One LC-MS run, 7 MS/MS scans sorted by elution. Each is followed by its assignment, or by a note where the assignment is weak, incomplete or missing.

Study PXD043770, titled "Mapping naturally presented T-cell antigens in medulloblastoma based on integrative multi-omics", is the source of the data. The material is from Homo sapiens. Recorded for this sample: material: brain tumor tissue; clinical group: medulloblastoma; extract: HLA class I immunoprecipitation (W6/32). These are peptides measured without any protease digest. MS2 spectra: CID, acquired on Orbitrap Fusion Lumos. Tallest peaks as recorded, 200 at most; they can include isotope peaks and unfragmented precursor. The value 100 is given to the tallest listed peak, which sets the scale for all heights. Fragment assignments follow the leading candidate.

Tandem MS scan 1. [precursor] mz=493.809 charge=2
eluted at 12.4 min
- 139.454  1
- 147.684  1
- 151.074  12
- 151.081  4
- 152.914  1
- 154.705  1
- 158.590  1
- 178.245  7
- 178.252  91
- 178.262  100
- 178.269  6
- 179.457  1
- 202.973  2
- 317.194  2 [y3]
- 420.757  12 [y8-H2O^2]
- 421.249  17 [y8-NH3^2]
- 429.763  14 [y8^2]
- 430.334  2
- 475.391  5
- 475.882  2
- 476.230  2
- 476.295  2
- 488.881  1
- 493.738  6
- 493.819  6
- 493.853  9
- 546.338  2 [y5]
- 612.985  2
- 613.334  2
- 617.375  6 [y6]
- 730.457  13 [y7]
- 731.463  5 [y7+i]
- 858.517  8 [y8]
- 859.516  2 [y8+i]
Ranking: {"KQLATKAAR": "95%"}
Elemental formula: C42H79N15O12 | Cleavages seen: 5 of 8 | Neutral mass: 985.603 Da

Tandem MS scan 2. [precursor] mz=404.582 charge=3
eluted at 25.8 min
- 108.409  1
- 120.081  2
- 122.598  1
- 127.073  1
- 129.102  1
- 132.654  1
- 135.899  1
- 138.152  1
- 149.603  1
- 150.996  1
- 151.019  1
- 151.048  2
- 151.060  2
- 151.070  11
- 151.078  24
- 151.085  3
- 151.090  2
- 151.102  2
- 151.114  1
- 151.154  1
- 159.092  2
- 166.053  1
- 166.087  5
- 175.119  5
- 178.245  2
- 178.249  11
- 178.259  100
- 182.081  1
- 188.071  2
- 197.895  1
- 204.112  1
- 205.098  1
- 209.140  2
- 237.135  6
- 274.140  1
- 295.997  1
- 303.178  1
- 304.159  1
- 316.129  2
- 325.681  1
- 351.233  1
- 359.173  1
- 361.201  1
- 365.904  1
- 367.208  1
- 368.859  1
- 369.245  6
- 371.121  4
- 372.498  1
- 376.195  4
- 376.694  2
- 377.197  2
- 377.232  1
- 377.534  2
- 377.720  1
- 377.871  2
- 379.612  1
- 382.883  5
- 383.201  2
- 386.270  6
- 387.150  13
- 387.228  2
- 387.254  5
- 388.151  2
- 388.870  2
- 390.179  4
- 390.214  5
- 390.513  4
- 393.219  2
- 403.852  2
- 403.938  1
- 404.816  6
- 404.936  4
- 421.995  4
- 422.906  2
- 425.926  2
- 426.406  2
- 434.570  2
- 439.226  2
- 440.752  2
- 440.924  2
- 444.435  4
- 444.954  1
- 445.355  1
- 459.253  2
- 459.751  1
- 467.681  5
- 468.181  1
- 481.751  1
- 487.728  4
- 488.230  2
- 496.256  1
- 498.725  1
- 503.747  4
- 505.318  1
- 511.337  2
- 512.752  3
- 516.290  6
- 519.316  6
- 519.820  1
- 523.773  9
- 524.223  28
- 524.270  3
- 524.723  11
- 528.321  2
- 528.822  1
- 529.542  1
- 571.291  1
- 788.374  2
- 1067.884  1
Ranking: no peptide assigned
Neutral mass: 1210.724 Da

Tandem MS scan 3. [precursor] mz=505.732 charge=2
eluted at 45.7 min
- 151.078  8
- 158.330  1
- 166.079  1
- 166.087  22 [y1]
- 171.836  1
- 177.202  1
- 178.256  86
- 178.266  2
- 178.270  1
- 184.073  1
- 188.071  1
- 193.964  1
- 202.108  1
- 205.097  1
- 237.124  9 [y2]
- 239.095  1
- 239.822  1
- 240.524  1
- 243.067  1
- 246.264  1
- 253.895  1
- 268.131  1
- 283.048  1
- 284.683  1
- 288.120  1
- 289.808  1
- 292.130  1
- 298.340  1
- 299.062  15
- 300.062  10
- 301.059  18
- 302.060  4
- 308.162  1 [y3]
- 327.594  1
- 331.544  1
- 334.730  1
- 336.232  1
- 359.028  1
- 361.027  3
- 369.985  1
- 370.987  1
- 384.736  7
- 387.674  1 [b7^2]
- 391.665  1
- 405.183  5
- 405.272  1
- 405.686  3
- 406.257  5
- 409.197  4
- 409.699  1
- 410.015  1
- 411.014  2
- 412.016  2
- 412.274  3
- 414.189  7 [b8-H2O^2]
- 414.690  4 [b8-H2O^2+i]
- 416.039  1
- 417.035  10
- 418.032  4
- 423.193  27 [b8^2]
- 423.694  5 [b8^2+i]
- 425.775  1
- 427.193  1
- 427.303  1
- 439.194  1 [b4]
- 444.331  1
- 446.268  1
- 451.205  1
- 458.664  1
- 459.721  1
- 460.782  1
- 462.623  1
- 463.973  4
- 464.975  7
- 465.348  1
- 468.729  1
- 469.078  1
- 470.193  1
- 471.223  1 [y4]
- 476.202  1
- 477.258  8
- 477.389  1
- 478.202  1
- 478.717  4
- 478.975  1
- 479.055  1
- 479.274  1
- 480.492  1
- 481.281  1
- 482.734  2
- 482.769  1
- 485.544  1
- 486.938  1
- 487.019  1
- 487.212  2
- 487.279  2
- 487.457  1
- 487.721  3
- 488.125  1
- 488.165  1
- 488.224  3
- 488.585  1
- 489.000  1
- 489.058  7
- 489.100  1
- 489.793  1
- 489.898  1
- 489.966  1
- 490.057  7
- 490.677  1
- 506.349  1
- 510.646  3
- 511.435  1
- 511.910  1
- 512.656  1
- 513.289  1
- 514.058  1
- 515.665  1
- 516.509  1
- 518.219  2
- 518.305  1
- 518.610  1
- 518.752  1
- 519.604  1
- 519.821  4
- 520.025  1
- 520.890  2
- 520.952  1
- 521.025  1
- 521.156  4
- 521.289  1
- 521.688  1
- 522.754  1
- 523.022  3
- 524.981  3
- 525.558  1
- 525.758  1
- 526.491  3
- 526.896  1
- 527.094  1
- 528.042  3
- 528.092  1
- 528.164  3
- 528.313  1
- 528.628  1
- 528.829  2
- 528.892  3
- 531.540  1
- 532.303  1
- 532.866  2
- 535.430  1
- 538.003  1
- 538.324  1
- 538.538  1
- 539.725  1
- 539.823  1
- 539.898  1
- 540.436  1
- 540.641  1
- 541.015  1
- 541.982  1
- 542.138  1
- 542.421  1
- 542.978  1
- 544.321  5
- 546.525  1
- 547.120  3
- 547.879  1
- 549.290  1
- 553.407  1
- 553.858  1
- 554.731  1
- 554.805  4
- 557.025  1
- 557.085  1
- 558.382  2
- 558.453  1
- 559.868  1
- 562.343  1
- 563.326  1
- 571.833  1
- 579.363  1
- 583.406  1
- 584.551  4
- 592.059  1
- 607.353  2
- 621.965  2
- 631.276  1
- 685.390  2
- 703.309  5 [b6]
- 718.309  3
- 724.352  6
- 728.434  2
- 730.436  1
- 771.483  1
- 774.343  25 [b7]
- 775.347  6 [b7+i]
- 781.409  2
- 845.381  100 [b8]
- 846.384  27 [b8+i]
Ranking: {"DHVSTYAAF": "35%"}
Neutral mass: 1009.449 Da

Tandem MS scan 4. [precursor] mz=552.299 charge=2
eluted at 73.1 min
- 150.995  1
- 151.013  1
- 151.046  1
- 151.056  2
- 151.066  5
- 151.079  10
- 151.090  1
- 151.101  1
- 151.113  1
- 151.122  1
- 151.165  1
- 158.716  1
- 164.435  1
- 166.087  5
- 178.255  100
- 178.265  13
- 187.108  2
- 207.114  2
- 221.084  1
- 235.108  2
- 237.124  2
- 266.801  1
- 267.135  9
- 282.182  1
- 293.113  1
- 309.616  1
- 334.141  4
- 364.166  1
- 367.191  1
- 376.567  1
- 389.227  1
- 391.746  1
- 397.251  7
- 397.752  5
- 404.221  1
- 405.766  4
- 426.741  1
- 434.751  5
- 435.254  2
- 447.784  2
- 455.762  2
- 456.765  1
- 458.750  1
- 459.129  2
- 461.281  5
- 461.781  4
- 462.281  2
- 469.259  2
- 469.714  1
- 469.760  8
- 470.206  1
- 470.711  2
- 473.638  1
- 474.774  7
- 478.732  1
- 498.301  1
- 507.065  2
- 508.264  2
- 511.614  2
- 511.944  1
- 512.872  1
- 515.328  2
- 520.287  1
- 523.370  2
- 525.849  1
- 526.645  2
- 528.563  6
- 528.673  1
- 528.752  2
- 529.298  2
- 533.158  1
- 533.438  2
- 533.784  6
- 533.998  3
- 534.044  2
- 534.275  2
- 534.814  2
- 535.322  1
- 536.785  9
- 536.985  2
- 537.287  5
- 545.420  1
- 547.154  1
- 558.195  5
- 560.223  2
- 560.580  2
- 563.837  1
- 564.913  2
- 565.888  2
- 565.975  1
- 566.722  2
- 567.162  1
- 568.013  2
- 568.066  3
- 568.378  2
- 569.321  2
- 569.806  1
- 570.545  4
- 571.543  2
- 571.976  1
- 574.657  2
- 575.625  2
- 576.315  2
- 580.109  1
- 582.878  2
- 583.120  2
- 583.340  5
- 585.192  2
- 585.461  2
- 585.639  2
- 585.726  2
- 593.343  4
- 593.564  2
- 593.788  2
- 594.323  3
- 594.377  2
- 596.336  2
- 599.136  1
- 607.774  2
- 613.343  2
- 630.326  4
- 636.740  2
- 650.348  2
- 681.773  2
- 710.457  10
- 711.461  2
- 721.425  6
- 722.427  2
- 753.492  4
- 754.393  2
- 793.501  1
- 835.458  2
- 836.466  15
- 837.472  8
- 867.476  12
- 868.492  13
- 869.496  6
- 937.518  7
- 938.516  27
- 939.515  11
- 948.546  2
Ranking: no reliable match
Neutral mass: 1102.583 Da

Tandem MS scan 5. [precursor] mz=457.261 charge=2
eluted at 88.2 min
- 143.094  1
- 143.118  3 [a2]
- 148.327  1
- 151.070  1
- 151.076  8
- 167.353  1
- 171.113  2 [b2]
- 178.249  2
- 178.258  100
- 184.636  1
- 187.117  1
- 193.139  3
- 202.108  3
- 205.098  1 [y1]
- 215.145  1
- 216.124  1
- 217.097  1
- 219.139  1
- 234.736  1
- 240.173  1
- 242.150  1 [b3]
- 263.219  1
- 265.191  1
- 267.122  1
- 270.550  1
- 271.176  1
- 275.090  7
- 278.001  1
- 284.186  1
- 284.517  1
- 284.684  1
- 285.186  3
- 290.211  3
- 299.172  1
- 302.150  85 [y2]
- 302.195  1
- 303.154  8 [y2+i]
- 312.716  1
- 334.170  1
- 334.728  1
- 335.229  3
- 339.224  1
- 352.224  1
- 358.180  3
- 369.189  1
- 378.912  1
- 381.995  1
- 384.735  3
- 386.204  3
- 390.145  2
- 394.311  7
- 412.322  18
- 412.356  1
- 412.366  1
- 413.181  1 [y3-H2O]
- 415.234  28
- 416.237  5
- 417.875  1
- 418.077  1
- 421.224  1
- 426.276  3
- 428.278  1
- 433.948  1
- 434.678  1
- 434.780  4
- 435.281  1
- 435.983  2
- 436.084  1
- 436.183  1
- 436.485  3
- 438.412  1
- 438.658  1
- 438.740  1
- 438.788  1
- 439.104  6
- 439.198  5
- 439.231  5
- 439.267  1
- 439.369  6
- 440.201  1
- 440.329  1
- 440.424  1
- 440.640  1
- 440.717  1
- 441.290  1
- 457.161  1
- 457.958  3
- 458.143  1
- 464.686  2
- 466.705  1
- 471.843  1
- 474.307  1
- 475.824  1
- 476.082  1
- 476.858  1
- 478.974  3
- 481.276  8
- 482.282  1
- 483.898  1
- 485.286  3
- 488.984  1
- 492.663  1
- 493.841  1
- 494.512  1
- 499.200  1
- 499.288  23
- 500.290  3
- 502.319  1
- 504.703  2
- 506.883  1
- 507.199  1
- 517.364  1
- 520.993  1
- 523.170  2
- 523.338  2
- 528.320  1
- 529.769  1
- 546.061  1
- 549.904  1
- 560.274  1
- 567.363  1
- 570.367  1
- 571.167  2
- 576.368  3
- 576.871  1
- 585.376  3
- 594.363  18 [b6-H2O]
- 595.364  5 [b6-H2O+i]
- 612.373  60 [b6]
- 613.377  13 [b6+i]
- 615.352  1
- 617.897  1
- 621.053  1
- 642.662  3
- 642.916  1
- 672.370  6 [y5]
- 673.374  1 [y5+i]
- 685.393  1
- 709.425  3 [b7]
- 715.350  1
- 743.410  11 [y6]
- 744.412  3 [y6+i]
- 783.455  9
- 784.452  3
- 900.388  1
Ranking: {"AVALKEPW": "45%"}
Neutral mass: 912.507 Da

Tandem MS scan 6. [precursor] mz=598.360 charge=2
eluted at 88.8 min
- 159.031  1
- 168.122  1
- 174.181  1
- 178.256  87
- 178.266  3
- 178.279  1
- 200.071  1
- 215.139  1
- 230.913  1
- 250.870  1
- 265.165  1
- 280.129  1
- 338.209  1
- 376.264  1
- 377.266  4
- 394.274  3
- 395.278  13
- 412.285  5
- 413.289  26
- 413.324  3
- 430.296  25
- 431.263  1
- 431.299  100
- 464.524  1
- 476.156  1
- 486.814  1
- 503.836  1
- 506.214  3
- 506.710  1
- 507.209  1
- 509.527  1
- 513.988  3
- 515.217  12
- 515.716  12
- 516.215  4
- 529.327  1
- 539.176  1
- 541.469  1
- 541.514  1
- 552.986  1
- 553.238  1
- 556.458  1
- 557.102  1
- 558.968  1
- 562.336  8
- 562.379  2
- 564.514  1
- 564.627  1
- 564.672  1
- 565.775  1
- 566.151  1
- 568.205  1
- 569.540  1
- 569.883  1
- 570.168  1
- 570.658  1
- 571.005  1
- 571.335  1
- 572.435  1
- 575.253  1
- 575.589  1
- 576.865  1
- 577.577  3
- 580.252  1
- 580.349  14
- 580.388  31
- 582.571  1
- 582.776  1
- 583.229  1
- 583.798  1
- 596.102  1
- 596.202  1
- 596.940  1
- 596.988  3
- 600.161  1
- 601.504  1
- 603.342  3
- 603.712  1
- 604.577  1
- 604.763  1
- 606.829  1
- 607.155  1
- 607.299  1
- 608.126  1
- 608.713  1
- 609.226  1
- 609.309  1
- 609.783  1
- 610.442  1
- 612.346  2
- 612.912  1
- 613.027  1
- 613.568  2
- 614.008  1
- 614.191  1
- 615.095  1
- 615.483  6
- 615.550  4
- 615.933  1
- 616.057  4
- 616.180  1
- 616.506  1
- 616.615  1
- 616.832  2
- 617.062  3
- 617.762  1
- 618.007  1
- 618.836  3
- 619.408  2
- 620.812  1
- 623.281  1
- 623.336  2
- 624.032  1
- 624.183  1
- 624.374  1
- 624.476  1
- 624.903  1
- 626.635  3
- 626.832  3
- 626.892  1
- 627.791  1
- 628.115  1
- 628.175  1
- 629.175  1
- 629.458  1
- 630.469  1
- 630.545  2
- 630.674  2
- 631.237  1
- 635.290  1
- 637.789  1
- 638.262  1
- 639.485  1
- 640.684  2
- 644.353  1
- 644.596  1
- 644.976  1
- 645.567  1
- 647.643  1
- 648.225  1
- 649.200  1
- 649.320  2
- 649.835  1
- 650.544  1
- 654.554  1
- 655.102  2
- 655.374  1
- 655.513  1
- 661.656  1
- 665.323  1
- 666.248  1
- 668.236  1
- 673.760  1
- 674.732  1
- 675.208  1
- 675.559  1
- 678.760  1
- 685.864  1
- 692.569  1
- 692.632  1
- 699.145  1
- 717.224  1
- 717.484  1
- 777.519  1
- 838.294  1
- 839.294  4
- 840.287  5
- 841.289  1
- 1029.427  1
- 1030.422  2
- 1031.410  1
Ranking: unidentified
Neutral mass: 1194.705 Da

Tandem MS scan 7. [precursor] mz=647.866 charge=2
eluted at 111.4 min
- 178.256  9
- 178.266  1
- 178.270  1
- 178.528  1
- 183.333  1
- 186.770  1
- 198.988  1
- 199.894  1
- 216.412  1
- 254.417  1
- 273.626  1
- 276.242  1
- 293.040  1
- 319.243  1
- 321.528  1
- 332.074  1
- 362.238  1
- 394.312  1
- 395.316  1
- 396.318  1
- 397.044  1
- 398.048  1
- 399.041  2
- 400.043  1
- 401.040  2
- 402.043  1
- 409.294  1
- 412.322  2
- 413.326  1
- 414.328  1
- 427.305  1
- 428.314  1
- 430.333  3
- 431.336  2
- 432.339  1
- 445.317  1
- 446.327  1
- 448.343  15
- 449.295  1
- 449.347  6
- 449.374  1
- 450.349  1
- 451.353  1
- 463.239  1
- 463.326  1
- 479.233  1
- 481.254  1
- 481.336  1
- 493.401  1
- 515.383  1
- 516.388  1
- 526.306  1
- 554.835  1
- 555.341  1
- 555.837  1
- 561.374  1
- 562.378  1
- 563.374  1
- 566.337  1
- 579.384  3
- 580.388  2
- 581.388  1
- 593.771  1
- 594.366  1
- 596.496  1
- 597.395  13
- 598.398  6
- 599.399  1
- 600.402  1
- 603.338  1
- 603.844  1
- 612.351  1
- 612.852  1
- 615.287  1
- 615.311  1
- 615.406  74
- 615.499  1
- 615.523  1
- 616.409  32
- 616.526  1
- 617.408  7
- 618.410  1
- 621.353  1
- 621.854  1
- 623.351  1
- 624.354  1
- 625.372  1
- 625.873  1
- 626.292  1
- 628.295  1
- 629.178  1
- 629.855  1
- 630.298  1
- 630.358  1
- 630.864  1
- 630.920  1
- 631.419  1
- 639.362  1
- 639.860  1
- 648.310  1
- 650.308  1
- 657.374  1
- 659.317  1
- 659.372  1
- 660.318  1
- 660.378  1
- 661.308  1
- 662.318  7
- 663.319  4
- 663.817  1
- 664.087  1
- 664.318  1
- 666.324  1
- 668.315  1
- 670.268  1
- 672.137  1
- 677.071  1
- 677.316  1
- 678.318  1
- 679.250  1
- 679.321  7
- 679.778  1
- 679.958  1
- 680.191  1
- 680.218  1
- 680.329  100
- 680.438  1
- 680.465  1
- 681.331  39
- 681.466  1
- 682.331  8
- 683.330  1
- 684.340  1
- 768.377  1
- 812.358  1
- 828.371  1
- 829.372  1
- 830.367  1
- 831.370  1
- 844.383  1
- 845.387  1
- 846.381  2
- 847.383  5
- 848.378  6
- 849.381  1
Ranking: none found
Neutral mass: 1293.717 Da